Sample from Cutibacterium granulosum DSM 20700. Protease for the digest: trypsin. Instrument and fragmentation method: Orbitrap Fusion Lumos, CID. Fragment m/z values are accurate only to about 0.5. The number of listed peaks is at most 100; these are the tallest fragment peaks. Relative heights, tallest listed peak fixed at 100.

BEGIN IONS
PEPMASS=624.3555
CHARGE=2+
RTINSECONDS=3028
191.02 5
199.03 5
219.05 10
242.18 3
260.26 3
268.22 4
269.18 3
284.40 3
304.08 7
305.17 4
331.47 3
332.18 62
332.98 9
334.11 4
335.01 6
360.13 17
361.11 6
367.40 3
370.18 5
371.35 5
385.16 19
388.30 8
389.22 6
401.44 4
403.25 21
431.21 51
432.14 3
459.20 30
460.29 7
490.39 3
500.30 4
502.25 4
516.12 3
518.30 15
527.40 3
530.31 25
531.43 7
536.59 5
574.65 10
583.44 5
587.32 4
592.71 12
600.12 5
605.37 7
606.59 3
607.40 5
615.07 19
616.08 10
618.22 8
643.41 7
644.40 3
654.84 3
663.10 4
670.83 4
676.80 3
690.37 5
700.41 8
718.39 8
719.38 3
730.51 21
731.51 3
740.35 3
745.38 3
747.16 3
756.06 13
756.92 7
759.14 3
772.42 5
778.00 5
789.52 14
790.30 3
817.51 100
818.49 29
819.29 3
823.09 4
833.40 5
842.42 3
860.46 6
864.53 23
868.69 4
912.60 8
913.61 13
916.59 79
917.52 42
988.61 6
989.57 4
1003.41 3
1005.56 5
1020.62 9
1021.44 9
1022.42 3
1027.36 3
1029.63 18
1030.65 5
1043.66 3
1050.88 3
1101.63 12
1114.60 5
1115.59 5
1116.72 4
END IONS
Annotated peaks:
260.26  y2
388.30  y3
459.20  y4
530.31  y5
643.41  y6
730.51  y7
817.51  y8
916.59  y9
1029.63  y10
219.05  b2
332.18  b3
431.21  b4
518.30  b5
605.37  b6
718.39  b7
789.52  b8
860.46  b9
988.61  b10
1101.63  b11
242.18  y2-H2O
500.30  b5-H2O
587.32  b6-H2O
700.41  b7-H2O
842.42  b9-H2O
191.02  a2
403.25  a4
432.14  b4 13C
460.29  y4 13C
531.43  y5 13C
644.40  y6 13C
719.38  b7 13C
731.51  y7 13C
818.49  y8 13C
917.52  y9 13C
989.57  b10 13C
1030.65  y10 13C
Top hit: M(ox)ALVSSLAAQLK
Probability: 99%
Alternatives: nothing close
Modifications: oxidation on M1
Elemental formula: C54H98N14O17S
Mass error: +0.8 ppm
Intensity explained: 62%
Bond coverage: 10 of 11
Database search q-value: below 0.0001